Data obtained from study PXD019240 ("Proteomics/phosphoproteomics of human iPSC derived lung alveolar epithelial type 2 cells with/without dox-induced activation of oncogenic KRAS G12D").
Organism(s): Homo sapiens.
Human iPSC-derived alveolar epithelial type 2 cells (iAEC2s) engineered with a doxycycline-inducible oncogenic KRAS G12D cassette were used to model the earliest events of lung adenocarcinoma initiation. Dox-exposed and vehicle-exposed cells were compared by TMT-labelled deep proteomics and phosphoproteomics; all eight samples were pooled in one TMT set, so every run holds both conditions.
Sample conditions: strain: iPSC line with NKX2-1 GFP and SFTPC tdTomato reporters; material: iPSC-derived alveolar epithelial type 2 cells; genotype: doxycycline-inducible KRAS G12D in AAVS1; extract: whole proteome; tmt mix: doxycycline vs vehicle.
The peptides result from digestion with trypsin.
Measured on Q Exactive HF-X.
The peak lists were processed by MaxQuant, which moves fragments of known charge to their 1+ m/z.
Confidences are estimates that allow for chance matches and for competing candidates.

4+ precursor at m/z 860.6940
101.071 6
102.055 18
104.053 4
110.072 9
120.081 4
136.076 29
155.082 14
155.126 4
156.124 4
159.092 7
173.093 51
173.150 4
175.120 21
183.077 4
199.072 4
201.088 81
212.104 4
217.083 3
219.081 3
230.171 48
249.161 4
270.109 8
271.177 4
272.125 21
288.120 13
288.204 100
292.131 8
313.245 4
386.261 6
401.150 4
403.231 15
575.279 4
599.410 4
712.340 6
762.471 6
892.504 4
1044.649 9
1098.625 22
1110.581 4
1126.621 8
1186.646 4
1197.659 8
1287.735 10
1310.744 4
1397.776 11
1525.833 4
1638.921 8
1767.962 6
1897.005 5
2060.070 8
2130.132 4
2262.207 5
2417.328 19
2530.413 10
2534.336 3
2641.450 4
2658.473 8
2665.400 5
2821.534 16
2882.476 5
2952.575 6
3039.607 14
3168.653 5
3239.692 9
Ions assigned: immonium Q at 101.07 | immonium E at 102.06 | immonium M at 104.05 | immonium H at 110.07 | immonium Y at 136.08 | a2 at 173.09 | y1 at 175.12 | b2-H2O at 183.08 | internal-ES-H2O at 199.07 | b2 at 201.09 | internal-ES at 217.08 | internal-SM at 219.08 | intact tag at 230.17 | internal-AES-H2O at 270.11 | y2-NH3 at 271.18 | b3 at 272.13 | internal-AES at 288.12 | y2 at 288.20 | internal-YQ at 292.13 | y3 at 403.23 | y5 at 575.28 | internal-QIK[+229.1629] at 599.41 | y6 at 712.34 | internal-YQIK[+229.1629] at 762.47 | y8 at 1126.62 | y9 at 1197.66 | y10 at 1310.74 | y11 at 1397.78 | y12 at 1525.83 | y13 at 1638.92 | y14 at 1767.96 | y15 at 1897.01 | y16 at 2060.07 | y17 at 2417.33 | y18 at 2530.41 | y19-NH3 at 2641.45 | y19 at 2658.47 | y20 at 2821.53 | y21 at 2952.58 | y22 at 3039.61 | y23 at 3168.65 | y24 at 3239.69
Plausible peptides:
- AEAESMYQIK[+229.1629]YEELQSLAGK[+229.1629]HGDDLR (confident, 99%)
Modified residues: a TMT 6/10/11-plex tag on K10 and a TMT 6/10/11-plex tag on K20
Elemental formula: C144[13C]8H241N37[15N]2O49S
Theoretical neutral mass: 3438.7495 Da
Error: -0.8 ppm
Bond coverage: 22 of 25
Protein match: Keratin, type II cytoskeletal 8 (KRT8, P05787)